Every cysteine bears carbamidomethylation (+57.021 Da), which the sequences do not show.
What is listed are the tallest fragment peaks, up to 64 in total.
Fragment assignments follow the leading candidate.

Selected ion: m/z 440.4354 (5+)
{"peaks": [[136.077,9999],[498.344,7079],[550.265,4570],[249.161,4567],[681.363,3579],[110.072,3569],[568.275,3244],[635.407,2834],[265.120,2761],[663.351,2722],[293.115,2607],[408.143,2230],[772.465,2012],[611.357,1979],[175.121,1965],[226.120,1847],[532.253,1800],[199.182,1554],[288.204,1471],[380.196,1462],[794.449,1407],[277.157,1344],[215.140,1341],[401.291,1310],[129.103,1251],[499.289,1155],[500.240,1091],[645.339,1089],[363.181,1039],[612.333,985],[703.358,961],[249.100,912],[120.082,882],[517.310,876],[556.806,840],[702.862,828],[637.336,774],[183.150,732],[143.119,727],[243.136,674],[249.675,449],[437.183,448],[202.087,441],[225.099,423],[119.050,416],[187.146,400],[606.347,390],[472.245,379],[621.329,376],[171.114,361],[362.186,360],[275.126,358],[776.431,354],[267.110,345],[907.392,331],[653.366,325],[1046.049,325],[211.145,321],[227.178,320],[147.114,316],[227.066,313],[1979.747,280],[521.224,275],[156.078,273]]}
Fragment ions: Imm-Y at 136.08; y4 at 498.34; b5-H2O at 550.27; int. IY-CO at 249.16; b6 at 681.36; Imm-H at 110.07; b5 at 568.28; y5 at 635.41; int. YE-CO at 265.12; b6-H2O at 663.35; int. YE at 293.12; int. YED at 408.14; y6 at 772.47; y1 at 175.12; int. PQ at 226.12; int. II-CO at 199.18; y2 at 288.20; b3 at 380.20; b7 at 794.45; int. IY at 277.16; a2 at 215.14; y3 at 401.29; y8^2 at 499.29; int. PQHH at 500.24; int. PQH at 363.18; y11^2+i at 703.36; int. EH-H2O at 249.10; y9^2 at 556.81; y11^2 at 702.86; int. PL-CO at 183.15; b2 at 243.14; y4^2 at 249.68; int. HS at 225.10; y10^2 at 621.33; b3-H2O at 362.19; int. HH at 275.13; b7-H2O at 776.43; int. EH at 267.11; a6 at 653.37; int. PL at 211.15; int. II at 227.18
Best candidate: LEHSTIIYEDPQHHPLLR - firm, 99%
Calculated mass: 2197.1280 Da
Mass error: +5.7 ppm
Matched intensity: 83%
Protein match: DDB1- and CUL4-associated factor 7 (DCAF7, P61962)
Observed mass: 2197.141 Da
Residues the ladder does not order: L1-E2, S4-T5, P11-Q12

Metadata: The biological material was derived from Homo sapiens. Which fragmentation method? HCD.